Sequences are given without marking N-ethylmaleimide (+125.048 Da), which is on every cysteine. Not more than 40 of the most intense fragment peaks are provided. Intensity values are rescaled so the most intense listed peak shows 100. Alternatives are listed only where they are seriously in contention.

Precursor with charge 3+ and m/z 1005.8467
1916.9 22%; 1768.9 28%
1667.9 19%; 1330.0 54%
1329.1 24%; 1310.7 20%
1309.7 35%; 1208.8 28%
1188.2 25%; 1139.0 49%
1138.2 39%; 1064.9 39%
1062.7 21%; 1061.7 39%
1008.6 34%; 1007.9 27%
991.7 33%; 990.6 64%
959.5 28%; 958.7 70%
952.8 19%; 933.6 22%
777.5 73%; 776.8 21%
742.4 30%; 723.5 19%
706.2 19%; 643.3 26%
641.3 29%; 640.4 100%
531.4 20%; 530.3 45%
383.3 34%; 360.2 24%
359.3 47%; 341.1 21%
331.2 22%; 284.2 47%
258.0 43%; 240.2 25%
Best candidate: (ac)-TNTPADVFIVFTDNETFAGGVHPAIALR (very weak, 35%)
Interpreted peaks:
1916.9 22% ?; 1768.9 28% y17
1667.9 19% y16; 1330.0 54% ?
1329.1 24% b25²⁺ or y25²⁺; 1310.7 20% y13+i
1309.7 35% y13; 1208.8 28% y12
1188.2 25% ?; 1139.0 49% ?
1138.2 39% y21²⁺; 1064.9 39% y20²⁺
1062.7 21% y11+i; 1061.7 39% y11
1008.6 34% ?; 1007.9 27% y19²⁺
991.7 33% y10+i; 990.6 64% y10
959.5 28% ?; 958.7 70% y18²⁺
952.8 19% ?; 933.6 22% y9
777.5 73% y7; 776.8 21% y15²⁺
742.4 30% ?; 723.5 19% b7-H2O or b13-H2O²⁺
706.2 19% ?; 643.3 26% ?
641.3 29% y6+i; 640.4 100% y6
531.4 20% ?; 530.3 45% ?
383.3 34% ?; 360.2 24% ?
359.3 47% y3; 341.1 21% b3-H2O
331.2 22% a3; 284.2 47% ?
258.0 43% b2; 240.2 25% b2-H2O

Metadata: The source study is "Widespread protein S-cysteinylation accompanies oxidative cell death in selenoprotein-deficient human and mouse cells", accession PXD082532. Organisms in this study: Homo sapiens and Mus musculus. Recorded for this sample: extract: in-gel tryptic digest. Digested with trypsin. For these measurements the instrument was Orbitrap Fusion Lumos and fragmentation was done by HCD. The fragment scans are low resolution (about ±0.5 m/z).